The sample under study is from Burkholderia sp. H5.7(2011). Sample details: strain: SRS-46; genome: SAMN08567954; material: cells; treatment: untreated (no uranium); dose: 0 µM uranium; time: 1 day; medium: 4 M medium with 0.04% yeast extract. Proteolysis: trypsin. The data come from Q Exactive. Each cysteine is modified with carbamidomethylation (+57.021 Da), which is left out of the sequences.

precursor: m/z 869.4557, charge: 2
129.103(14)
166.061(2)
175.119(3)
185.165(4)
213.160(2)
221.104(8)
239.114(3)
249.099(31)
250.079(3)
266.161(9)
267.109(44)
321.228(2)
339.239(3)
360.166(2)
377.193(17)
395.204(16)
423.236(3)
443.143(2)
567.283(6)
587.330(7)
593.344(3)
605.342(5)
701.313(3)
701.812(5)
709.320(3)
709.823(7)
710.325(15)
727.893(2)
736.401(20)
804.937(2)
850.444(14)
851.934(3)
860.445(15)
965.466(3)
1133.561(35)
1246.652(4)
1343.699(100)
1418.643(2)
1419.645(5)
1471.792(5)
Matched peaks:
y13 1343.699
b2 267.109
y11 1133.561
b2-H2O 249.099
y14++ 736.401
b3-H2O 377.193
b3 395.204
precursor-H2O++ 860.445
y8 850.444
int HK 266.161
b5-H2O 587.330
y11++ 567.283
b5 605.342
y14 1471.792
y12 1246.652
int KPL 339.239
y1 175.119
a2 239.114
y9 965.466
y5 593.344
y15++ 804.937
y14-NH3++ 727.893
Interpretation: EHKPLPADAGEFSLAR (99%)
Modified residues: none
Elemental formula: C77H120N22O24
Calculated monoisotopic mass: 1736.8846 Da
Precursor error: +7.1 ppm
Matched intensity: 81%
Bonds covered: 9 of 15
Measured neutral mass: 1736.897 Da
Order not fixed by the main ion series: P6-A7, A9-E11, F12-A15